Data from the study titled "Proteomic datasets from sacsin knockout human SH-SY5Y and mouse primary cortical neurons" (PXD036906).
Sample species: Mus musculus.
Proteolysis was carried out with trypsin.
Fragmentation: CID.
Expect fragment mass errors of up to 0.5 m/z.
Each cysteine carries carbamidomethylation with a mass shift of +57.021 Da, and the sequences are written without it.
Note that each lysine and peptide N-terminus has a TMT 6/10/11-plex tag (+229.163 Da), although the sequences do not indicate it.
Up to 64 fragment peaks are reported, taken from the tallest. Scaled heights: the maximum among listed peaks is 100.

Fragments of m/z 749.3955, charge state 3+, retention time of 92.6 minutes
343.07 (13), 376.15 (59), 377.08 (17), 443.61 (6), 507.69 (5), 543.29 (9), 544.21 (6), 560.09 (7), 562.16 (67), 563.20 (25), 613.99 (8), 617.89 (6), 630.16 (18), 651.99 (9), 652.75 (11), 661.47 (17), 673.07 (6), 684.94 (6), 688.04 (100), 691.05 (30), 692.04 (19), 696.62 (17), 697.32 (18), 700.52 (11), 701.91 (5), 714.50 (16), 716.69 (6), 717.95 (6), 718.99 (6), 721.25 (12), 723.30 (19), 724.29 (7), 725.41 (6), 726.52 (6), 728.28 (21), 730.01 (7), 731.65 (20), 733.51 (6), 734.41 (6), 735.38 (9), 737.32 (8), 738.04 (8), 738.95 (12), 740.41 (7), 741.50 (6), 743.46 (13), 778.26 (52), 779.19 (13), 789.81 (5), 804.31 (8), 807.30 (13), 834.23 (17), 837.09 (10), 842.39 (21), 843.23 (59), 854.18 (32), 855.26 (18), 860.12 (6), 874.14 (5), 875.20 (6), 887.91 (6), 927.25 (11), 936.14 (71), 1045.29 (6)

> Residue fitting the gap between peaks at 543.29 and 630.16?
They sit 86.87 apart, and that matches serine (S) (residue mass 87.03).

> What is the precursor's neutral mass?
The value is 2245.165 Da, the product of (m/z − 1.00728) and 3.

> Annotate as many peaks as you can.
{"y1 +K": 376.15, "y2 +W": 562.16, "y3 +E": 691.05, "y4 +Y": 854.18, "b1 +I": 343.07, "b3 +SL": 543.29, "b4 +S": 630.16, "b9²⁺": 560.09, "b10²⁺ +D": 617.89, "b11²⁺ +S": 661.47, "b12²⁺ +A": 696.62, "b13²⁺ +Y": 778.26, "b14²⁺ +E": 843.23, "b15²⁺ +W": 936.14, "b12-H2O²⁺": 688.04, "parent-H2O³⁺": 743.46, "y1 isotope": 377.08, "y2 isotope": 563.20, "y4 isotope": 855.26}

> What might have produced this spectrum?
1) ISLSPFSASDSAYEWK (confident, 99%)